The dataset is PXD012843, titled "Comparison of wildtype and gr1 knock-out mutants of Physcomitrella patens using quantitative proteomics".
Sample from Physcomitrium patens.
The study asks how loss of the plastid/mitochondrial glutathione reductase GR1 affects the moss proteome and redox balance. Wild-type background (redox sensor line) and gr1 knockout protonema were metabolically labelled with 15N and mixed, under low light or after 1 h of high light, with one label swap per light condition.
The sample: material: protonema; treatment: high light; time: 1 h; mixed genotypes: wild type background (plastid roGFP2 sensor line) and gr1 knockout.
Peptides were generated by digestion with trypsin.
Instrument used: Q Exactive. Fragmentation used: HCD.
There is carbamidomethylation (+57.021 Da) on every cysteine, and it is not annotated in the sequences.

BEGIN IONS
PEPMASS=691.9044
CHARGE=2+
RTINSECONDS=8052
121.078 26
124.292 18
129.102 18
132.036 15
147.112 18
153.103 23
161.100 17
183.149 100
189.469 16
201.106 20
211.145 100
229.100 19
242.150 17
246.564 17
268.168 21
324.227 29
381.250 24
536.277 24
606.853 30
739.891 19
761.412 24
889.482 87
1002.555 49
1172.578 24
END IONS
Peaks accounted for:
147.112,y1 +K
761.412,y9
889.482,y11 +GA
1002.555,y12 +I
606.853,y14++ +PI
268.168,b3 +GIP
381.250,b4 +I
129.102,y1-H2O
153.103,b2-H2O
242.150,internal IGA
324.227,internal IPI
Leading candidate: GIPIIGAGAGTGISAK
Confidence: 90%
Also possible: -
Error: +1.0 ppm | Cleavages seen: 6 of 15 | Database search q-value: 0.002 | Protein's organism: Physcomitrium patens | Residues whose order the peaks leave open: G1-I2, G6-A7, G8-A15